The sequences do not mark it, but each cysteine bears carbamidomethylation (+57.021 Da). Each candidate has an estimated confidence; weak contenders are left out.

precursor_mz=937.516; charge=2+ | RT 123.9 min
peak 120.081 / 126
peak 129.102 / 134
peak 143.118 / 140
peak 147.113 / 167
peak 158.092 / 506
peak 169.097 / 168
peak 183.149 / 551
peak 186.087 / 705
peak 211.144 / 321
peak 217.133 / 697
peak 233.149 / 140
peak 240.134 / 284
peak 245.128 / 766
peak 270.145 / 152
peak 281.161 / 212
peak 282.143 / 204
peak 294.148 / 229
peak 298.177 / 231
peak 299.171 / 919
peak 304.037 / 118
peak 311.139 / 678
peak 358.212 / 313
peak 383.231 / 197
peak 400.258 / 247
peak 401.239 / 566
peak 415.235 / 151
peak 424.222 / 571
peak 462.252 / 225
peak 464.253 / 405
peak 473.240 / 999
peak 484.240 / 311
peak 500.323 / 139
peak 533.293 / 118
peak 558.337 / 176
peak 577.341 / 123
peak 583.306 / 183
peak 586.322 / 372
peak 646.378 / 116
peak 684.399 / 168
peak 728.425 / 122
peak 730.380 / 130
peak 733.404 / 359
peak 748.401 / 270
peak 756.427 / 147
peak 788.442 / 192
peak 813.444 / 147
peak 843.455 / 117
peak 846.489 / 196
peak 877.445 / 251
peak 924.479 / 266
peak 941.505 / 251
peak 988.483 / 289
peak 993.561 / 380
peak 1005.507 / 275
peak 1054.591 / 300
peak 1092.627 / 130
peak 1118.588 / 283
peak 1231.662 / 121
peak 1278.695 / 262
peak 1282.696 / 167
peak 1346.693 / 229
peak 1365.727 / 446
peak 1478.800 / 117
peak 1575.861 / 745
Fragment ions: y1+ at 147.113; y4+ at 462.252; y5+ at 533.293; y6+ at 646.378; y7+ at 733.404; y8+ at 846.489; y9+ at 993.561; y10+ at 1092.627; y12+ at 1278.695; y13+ at 1365.727; y14+ at 1478.800; y15+ at 1575.861; y15++ at 788.442; b2+ at 186.087; b3+ at 299.171; y1-H2O+ at 129.102; b3-H2O+ at 281.161; b3-NH3+ at 282.143; a2+ at 158.092; int PLS at 298.177; int PLSGE at 484.240; int PLSGEV at 583.306; imm F at 120.081
Candidate: NALPLSGEVFLSLASLDK
Assignment confidence: 99%
Alternative assignments: none
Modifications: none | Molecular formula: C85H140N20O27 | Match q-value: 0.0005 | Order not fixed by the main ion series: N1-A2, G7-E8, S15-D17

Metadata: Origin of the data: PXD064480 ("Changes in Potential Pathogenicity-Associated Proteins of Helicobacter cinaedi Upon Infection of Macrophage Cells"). The sample was taken from Helicobacter cinaedi CCUG 18818 = ATCC BAA-847. The peptides result from digestion with trypsin. MS used: Q Exactive HF.